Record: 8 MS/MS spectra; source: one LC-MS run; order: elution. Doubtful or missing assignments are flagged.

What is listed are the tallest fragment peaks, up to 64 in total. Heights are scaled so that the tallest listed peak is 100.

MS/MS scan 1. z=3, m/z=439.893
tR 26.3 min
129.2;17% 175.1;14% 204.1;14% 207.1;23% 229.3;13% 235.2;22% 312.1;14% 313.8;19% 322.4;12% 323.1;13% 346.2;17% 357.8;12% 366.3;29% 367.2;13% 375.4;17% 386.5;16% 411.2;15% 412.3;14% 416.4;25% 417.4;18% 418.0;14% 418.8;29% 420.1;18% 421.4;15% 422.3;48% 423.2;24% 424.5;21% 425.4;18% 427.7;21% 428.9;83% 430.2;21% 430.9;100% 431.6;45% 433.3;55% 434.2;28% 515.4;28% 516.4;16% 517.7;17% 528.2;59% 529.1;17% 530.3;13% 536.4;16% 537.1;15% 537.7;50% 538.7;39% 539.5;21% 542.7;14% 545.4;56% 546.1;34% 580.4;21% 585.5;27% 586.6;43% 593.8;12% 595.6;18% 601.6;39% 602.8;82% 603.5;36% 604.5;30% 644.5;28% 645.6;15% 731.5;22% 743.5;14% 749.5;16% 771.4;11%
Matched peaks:
- 602.8: y10^2
- 545.4: y9^2
- 586.6: b10^2
- 386.5: b7^2
- 229.3: b2
- 357.8: b6^2
- 322.4: b5^2
- 771.4: b7
Best match: LDEREAGITE(+57.02)K
Confidence: 60%
Runners-up: LDEREAGITEK(+57.02) - 10%; another sequence or form - 30%
Positional isomers that this scan does not fully resolve.
Precursor neutral mass: 1316.657 Da

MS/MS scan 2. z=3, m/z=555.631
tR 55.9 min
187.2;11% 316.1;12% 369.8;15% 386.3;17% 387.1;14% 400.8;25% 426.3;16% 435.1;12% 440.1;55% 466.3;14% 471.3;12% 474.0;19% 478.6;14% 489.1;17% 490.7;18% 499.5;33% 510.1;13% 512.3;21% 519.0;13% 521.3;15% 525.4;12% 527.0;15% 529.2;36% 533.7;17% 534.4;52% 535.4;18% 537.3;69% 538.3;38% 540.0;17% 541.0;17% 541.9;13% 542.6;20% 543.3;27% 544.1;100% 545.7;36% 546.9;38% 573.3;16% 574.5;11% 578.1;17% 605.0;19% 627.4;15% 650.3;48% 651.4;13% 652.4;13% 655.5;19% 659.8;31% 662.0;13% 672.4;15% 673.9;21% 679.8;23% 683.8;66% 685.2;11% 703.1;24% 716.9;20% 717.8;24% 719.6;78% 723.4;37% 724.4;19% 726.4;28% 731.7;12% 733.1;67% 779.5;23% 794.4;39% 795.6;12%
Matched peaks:
- 719.6: y12^2
- 537.3: y4
- 683.8: y11^2
- 650.3: y5
- 779.5: y6
- 605.0: y9^2
- 655.5: y10^2 or b12-18^2
- 466.3: y3
- 651.4: y5+i
Best match: QVAGTM(+57.02)KLELAQYR
Confidence: 60%
Runners-up: QVAGTMK(+57.02)LELAQYR - 10%; another sequence or form - 30%
Positional isomers that this scan does not fully resolve.
Precursor neutral mass: 1663.871 Da

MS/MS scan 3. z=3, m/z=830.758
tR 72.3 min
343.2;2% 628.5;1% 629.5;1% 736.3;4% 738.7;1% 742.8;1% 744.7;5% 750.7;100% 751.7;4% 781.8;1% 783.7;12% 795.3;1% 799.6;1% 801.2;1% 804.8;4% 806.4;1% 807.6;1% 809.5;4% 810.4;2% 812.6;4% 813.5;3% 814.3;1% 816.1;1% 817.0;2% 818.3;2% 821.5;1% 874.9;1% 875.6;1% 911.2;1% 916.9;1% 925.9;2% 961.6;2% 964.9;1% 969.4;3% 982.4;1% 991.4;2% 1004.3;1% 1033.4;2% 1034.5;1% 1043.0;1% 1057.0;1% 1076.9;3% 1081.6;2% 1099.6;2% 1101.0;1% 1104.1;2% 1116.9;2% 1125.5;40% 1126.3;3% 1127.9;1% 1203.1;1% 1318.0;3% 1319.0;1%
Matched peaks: nothing assigned
Best match: no peptide assigned
Precursor neutral mass: 2489.252 Da

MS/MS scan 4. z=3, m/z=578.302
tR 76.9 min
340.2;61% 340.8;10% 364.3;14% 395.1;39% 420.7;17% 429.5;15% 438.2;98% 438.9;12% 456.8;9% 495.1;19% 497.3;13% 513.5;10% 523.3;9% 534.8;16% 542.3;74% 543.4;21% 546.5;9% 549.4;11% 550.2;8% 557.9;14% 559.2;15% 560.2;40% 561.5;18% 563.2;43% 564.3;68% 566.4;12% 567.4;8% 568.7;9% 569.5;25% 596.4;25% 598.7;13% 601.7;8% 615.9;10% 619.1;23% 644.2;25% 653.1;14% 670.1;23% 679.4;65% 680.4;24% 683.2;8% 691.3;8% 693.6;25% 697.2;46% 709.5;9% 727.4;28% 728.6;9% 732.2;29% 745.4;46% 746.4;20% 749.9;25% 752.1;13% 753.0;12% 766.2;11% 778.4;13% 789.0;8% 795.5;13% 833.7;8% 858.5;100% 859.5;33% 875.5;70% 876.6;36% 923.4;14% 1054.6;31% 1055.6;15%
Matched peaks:
- 858.5: b7
- 438.2: y7^2
- 542.3: y4
- 875.5: y7
- 679.4: y5
- 340.2: a3 or y5^2
- 745.4: b6
- 395.1: y3
- 876.6: y7+i
- 859.5: b7+i
- 1054.6: b9
- 732.2: y12^2
- 727.4: b6-18
- 596.4: b10^2
- 680.4: y5+i
- 670.1: b11^2
- 619.1: y10^2
- 543.4: y4+i
- 746.4: b6+i
- 495.1: y8^2
- 1055.6: b9+i
- 497.3: b4
- 778.4: y6
Best match: (+43.01)-ARPEFTLPVHFYGR
Confidence: 70%
Runners-up: another sequence or form - 30%
Precursor neutral mass: 1731.884 Da

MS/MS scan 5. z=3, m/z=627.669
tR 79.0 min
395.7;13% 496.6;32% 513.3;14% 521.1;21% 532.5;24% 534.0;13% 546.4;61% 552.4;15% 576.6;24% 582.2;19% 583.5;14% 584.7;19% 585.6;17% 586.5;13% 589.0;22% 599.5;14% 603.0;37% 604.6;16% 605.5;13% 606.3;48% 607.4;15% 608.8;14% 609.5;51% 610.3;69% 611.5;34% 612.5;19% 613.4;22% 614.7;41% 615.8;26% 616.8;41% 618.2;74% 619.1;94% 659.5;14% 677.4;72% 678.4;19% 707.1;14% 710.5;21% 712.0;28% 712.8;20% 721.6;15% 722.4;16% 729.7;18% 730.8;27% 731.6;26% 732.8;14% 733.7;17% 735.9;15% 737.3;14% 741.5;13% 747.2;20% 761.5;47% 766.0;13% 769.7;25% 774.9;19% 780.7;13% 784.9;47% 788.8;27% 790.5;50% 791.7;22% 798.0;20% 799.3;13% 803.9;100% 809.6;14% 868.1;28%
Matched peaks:
- 803.9: b16^2
- 677.4: y6
- 546.4: b11^2
- 790.5: y7
- 606.3: y5
- 603.0: b12^2
- 868.1: b17^2
- 791.7: y7+i
- 774.9: b15^2
- 678.4: y6+i
- 607.4: y5+i
Best match: (+57.02)-VSHALAEGLGVIAC(+57.02)IGEK
Confidence: 20%
Runners-up: VSH(+57.02)ALAEGLGVIAC(+57.02)IGEK - 15%; another sequence or form - 65%
Positional isomers that this scan does not fully resolve.
Precursor neutral mass: 1879.985 Da

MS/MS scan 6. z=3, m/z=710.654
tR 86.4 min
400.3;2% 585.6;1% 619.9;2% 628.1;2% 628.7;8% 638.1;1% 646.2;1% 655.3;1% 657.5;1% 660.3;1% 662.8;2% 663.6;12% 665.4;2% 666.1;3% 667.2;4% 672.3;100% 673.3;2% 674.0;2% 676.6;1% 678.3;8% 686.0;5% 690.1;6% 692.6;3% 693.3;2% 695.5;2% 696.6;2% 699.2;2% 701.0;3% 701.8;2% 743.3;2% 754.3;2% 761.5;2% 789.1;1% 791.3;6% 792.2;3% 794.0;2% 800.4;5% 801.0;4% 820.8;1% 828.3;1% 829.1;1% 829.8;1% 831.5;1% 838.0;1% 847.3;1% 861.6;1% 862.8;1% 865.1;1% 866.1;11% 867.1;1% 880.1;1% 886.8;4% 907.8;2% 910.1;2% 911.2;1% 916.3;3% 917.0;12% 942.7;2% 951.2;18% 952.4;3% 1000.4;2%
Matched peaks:
- 951.2: b17-98^2
- 866.1: b15^2
- 686.0: b12^2
- 800.4: b14^2
- 692.6: b6
- 400.3: y3
Best match: YKAISEELDHALNDMTS(+79.97)I
Confidence: 70%
Runners-up: YKAISEELDHALNDMT(+79.97)SI - 25%
Positional isomers that this scan does not fully resolve.
From protein: Tropomyosin alpha-1 chain (Tpm1, P58771)
Precursor neutral mass: 2128.940 Da

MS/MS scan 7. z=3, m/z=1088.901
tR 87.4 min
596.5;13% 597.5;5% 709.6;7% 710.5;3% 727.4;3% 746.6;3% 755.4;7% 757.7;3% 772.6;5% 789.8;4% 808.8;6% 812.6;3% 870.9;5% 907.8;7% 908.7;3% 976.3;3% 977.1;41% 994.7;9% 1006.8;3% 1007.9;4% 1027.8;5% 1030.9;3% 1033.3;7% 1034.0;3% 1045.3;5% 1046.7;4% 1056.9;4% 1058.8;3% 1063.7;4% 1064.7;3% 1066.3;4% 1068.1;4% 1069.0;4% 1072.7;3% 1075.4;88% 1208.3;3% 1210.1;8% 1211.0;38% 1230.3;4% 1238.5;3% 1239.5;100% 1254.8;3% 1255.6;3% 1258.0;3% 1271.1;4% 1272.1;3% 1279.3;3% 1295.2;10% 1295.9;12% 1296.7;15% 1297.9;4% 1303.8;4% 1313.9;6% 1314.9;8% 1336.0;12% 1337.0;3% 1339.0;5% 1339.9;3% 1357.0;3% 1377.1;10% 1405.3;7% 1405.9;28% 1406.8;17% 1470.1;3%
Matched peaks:
- 1296.7: b12-17
- 596.5: y6
- 1295.2: y24^2
- 1377.1: y25^2
- 709.6: y7
- 907.8: y9
- 1033.3: y19^2
- 1313.9: b12
- 808.8: y8
- 597.5: y6+i
- 1339.0: y13
- 772.6: b7-17
- 1297.9: b12-17+i
- 1006.8: y10
- 908.7: y9+i
- 710.5: y7+i
- 1339.9: y13+i
Best match: (+43.01)-ANVKGYLGPEQLPDC(+57.02)LKGC(+57.02)DVVVIPAGVPR
Confidence: 85%
Runners-up: another sequence or form - 15%
Calculated monoisotopic mass: 3263.6795 Da
From protein: Malate dehydrogenase, mitochondrial (Mdh2, P08249)
Precursor neutral mass: 3263.681 Da

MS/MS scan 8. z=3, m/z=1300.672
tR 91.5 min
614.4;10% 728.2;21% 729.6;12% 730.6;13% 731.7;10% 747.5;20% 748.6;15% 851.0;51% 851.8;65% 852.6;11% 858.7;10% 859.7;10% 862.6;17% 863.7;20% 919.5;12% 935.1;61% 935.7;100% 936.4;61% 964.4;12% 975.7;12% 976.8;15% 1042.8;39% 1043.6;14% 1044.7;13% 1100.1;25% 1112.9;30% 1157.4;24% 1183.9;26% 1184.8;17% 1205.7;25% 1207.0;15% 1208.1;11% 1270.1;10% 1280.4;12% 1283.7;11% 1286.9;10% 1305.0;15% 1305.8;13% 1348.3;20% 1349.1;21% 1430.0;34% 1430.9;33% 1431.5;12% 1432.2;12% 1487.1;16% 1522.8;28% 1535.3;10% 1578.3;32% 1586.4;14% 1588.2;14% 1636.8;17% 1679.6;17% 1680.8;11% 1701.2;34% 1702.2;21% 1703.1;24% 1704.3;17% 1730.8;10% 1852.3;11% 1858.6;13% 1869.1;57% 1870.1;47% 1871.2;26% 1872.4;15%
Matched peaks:
- 935.1: y18^2
- 1869.1: y18
- 851.0: y16^2
- 1870.1: y18+i
- 1042.8: b10
- 1430.0: y27^2
- 1701.2: y16
- 1112.9: y10
- 1183.9: y11
- 1205.7: b11 or y23-18^2
- 1157.4: y22^2
- 1702.2: y16+i
- 1348.3: y26^2
- 747.5: y7
- 862.6: y8
- 1305.0: b12
- 1043.6: b10+i
- 1588.2: b15
- 1305.8: b12+i
- 730.6: b7
- 975.7: y9
- 1432.2: y13
- 729.6: y7-18
- 858.7: b8
- 1286.9: b12-18
Best match: (+57.02)-KGSITSVQAIYVPADDLTDPAPATTFAHLDATTVLSR
Confidence: 20%
Runners-up: K(+57.02)GSITSVQAIYVPADDLTDPAPATTFAHLDATTVLSR - 15%; another sequence or form - 65%
Positional isomers that this scan does not fully resolve.
Precursor neutral mass: 3898.994 Da

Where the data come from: This one is from Mus musculus. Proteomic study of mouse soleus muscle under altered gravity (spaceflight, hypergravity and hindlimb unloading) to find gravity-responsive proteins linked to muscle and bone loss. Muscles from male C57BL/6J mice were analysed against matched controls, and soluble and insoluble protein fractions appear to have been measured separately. Protease: trypsin. Mass spectrometer: LTQ Orbitrap Elite. The fragment scans are low resolution (about ±0.5 m/z).